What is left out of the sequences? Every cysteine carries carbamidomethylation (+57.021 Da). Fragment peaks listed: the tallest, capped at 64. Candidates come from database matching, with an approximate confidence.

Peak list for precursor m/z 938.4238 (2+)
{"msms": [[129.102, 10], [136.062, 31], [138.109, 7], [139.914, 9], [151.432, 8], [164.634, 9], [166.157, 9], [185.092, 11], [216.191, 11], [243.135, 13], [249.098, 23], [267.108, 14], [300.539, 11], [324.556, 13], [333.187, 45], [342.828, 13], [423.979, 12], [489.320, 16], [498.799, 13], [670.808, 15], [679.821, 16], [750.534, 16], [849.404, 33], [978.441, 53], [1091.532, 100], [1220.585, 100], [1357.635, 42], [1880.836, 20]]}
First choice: EM[+15.9949]LEHELEASQTEGTR 90%
Mass error: +0.8 ppm
Matched intensity: 65%
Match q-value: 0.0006
Precursor neutral mass: 1874.833 Da
Marked peaks:
LE internal 243.135
EH-H2O internal 249.098
EH internal 267.108
y3 333.187
y12-NH3++ 670.808
y8 849.404
y9 978.441
y10 1091.532
y11 1220.585
y12 1357.635

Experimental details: Experimental condition: organism: Bacillus sp. Protein digestion was performed with trypsin.